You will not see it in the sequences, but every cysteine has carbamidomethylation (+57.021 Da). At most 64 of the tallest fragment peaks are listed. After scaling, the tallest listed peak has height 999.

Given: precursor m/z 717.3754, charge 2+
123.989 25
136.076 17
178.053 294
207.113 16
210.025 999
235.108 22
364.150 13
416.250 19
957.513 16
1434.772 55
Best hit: YAELGALYHPTAK
Posterior probability: 90%
Molecular formula: C67H100N16O19 | Calculated mass: 1432.7351 Da | Precursor mass error: +0.8 ppm | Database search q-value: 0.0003 | Measured neutral mass: 1432.736 Da
Marked peaks:
235.108 → b2
416.250 → y4
136.076 → Imm-Y
957.513 → y9
207.113 → a2
364.150 → b3

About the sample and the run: The digestion used trypsin. Measured on Orbitrap Fusion. Note that fragments of known charge are reported as if singly charged.